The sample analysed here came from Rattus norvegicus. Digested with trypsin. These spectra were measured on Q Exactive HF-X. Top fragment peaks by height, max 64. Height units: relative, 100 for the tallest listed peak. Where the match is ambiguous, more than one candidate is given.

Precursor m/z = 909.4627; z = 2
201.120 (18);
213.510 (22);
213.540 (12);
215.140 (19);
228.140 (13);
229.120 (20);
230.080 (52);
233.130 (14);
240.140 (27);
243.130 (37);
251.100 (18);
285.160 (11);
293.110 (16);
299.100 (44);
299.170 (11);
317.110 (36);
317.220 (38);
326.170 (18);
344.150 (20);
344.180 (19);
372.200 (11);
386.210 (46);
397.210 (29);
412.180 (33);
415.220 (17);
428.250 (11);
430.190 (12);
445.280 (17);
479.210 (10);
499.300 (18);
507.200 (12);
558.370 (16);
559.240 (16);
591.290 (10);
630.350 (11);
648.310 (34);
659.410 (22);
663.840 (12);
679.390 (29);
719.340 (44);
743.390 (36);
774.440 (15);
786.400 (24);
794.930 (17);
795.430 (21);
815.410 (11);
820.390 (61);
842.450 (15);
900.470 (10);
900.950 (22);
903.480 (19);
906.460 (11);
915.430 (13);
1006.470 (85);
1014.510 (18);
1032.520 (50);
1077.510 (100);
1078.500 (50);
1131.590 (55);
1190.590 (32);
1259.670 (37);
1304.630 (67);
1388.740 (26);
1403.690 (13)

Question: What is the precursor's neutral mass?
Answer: With 1.00728 as the proton mass, (m/z − 1.00728) × 2 = 1816.911 Da.

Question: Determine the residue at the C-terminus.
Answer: Lysine (K).

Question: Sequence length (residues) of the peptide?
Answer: It contains 16 residues.

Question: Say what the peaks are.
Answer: 230.080 [b_2]; 299.100 [b_3-H2O]; 299.170 [LQG internal]; 317.110 [b_3]; 317.220 [y_3]; 412.180 [b_4-H2O]; 428.250 [y_4-NH3]; 430.190 [b_4]; 445.280 [y_4]; 558.370 [y_5]; 559.240 [b_5]; 630.350 [y_11²⁺]; 659.410 [y_6]; 774.440 [y_7]; 786.400 [b_7]; 794.930 [y_14²⁺]; 795.430 [y_14²⁺ M+1]; 900.470 [parent-H2O²⁺]; 900.950 [parent-NH3²⁺]; 903.480 [y_8]; 915.430 [b_8]; 1014.510 [y_9-H2O]; 1032.520 [y_9]; 1131.590 [y_10]; 1259.670 [y_11]; 1388.740 [y_12]

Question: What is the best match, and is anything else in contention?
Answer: NDSLEKVEEDTLQGLK 0.99

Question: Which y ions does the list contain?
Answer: y3, y4, y5, y6, y7, y8, y9, y10, y11, y12 and y14.

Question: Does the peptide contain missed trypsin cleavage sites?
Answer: The peptide has 1, after K6.